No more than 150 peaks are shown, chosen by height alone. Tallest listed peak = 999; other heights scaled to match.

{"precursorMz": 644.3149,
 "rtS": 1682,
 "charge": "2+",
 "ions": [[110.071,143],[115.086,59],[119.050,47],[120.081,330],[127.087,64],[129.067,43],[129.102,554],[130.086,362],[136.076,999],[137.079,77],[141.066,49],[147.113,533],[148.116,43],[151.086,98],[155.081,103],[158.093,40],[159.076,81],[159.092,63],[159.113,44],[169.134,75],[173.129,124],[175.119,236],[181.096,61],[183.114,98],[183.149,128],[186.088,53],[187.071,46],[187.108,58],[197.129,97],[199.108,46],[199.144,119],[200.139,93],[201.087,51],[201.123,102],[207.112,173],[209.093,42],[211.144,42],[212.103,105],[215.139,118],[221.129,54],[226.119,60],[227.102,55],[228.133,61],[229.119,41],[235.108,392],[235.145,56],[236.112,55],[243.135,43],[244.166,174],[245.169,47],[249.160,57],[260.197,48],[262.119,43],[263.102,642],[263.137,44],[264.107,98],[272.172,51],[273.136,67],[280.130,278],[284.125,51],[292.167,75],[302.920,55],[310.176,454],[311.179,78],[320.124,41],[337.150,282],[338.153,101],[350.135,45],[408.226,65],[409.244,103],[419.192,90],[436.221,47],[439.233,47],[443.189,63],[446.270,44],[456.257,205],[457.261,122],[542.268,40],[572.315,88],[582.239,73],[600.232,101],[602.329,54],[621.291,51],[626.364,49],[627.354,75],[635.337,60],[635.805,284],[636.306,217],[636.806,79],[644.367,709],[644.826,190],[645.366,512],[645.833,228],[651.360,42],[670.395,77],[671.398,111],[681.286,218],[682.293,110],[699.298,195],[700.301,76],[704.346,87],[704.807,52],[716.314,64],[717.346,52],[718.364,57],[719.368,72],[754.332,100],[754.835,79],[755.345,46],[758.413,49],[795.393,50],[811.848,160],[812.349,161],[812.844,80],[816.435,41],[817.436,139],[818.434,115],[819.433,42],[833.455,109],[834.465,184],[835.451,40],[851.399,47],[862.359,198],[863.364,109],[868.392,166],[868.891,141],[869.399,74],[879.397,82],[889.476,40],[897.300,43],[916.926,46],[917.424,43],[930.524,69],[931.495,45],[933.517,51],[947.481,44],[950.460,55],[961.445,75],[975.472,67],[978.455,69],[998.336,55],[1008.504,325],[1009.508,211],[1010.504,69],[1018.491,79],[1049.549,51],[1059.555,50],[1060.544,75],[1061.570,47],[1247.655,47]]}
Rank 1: KESYSVYVYK plus a sodium ion in place of a proton (+21.982 Da), site not determined
ID confidence: 90%
Precursor neutral mass: 1286.615 Da
Annotated peaks:
147.113 → y1
310.176 → y2
409.244 → y3
572.315 → y4
758.413 → y6
1008.504 → y8
280.130 → b2
716.314 → b6
879.397 → b7
978.455 → b8
129.102 → y1-H2O
130.086 → y1-NH3
292.167 → y2-H2O
262.119 → b2-H2O
263.102 → b2-NH3
350.135 → b3-NH3
600.232 → b5-NH3
699.298 → b6-NH3
862.359 → b7-NH3
961.445 → b8-NH3
950.460 → a8
635.805 → p-NH3^2
136.076 → Y immonium
137.079 → Y immonium+i
148.116 → y1+i
264.107 → b2-NH3+i
311.179 → y2+i
636.306 → p-NH3^2+i
636.806 → p-NH3^2+2i
700.301 → b6-NH3+i
863.364 → b7-NH3+i
1009.508 → y8+i
1010.504 → y8+2i

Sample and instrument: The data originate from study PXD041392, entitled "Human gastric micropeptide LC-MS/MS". Origin (species): Homo sapiens. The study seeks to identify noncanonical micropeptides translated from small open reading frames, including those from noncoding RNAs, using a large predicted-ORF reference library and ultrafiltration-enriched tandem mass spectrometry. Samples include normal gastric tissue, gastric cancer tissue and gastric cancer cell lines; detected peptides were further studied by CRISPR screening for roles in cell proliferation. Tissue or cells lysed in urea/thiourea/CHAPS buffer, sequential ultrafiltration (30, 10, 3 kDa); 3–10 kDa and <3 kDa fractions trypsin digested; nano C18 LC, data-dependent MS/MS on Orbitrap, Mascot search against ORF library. Recorded for this sample: extract: 3-10 kDa ultrafiltration fraction. The digesting enzyme was trypsin. Spectra were recorded on Orbitrap Fusion Lumos using HCD fragmentation.